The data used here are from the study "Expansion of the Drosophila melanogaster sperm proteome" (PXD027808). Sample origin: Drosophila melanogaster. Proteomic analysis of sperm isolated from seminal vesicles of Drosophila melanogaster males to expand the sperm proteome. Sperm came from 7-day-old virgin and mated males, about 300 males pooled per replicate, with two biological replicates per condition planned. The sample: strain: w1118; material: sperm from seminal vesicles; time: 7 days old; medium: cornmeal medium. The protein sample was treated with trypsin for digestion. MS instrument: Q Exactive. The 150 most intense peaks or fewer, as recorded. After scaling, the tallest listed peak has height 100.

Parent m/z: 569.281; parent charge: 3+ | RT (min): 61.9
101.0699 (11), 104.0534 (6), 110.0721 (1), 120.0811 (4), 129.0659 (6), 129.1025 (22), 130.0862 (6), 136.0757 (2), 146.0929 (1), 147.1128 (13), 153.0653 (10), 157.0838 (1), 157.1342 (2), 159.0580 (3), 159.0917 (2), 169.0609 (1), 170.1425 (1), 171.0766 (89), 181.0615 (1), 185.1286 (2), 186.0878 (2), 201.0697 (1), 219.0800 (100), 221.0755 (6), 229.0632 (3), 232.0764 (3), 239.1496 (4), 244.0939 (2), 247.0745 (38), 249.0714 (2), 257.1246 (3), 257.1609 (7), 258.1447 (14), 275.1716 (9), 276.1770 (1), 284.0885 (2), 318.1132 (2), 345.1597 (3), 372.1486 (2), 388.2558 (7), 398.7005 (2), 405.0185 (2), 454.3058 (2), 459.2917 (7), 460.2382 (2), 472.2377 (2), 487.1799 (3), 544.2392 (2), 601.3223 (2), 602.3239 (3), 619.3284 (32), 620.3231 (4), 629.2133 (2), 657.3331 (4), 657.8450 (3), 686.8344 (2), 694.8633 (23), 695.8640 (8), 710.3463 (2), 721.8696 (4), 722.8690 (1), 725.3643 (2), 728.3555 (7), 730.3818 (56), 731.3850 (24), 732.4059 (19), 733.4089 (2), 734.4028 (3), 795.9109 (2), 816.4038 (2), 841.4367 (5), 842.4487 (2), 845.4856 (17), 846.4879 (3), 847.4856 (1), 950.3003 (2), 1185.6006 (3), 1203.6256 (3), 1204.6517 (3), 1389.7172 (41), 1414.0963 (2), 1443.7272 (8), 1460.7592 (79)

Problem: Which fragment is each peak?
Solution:
y1 147.1128
y2 275.1716
y3 388.2558
y4 459.2917
y5 619.3284
y6 732.4059
y7 845.4856
y10++ 602.3239
y12++ 694.8633
y13++ 730.3818
b2 247.0745
b3 318.1132
y1-H2O 129.1025
y1-NH3 130.0862
y2-H2O 257.1609
y2-NH3 258.1447
y11-NH3++ 657.8450
y13-NH3++ 721.8696
b2-H2O 229.0632
a2 219.0800
int(AG) 129.0659
int(AL-CO) 157.1342
int(AL) 185.1286
int(GQ) 186.0878
int(C(cam)A) 232.0764
int(QD) 244.0939
int(AGQ) 257.1246
int(IC(cam)A) 345.1597
int(AGQD) 372.1486
int(DDKL) 472.2377
imm Q 101.0699
imm M 104.0534
y2 iso1 276.1770
y6 iso1 733.4089
y7 iso1 846.4879
y7 iso2 847.4856

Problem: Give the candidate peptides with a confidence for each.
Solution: DMAGQDDKLIC(cam)ALQK - 99%

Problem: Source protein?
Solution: AT20528p (CG3213, A9UN17), residues 183 to 197 (not unique: other genes encoding it, 1).

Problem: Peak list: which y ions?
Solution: y1, y2, y3, y4, y5, y6, y7, y10, y12 and y13.

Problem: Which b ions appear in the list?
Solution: b2 and b3.

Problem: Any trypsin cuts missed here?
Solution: 1, after K8.